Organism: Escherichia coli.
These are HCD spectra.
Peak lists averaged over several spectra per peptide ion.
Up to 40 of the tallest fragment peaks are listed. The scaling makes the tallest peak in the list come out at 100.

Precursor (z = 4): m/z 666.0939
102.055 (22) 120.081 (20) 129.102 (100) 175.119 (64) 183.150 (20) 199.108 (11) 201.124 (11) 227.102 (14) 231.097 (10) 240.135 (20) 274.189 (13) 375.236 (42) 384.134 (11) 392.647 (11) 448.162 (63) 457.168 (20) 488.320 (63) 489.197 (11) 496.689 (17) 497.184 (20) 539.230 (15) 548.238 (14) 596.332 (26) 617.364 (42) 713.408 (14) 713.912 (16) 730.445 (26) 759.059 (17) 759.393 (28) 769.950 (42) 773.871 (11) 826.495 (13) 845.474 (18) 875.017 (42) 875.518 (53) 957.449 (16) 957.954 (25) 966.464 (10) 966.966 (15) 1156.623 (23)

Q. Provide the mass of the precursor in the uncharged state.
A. The expression (m/z − 1.00728) × 4 evaluates to 2660.346 Da.

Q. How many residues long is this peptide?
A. Residue count: 22.

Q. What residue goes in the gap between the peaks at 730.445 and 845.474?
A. They sit 115.029 apart, and that matches aspartate (D) (residue mass 115.027).

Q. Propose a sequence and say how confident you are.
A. EEKPEFDPILLRPVDDLELTVR and a potassium ion in place of a proton (+37.956 Da), position not fixed by the fragments
Probability: 0.99

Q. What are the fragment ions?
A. 175.12 -> y1, 274.19 -> y2, 375.24 -> y3, 488.32 -> y4, 617.36 -> y5, 730.45 -> y6, 845.47 -> y7, 1156.62 -> y10, 713.41 -> y12(2+), 769.95 -> y13(2+), 826.50 -> y14(2+), 875.02 -> y15(2+), 759.06 -> y19(3+), 457.17 -> b7(2+), 966.46 -> b16(2+), 448.16 -> b7-H2O(2+), 496.69 -> b8-H2O(2+), 497.18 -> b8-NH3(2+), 957.45 -> b16-H2O(2+), 957.95 -> b16-NH3(2+), 102.06 -> a1, 231.10 -> a2, 201.12 -> int. TV, 120.08 -> imm F, 713.91 -> y12(2+) 13C, 759.39 -> y19(3+) 13C, 875.52 -> y15(2+) 13C, 966.97 -> b16(2+) 13C

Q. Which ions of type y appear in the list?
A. y1, y2, y3, y4, y5, y6, y7, y10, y12, y13, y14, y15 and y19.

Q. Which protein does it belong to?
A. DNA-directed RNA polymerase subunit alpha (rpoA, P0A7Z4), residues 244 to 265.

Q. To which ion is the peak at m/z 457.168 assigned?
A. Assignment for m/z 457.168: b7(2+), i.e. the first 7 residues (EEKPEFD), charge 2+.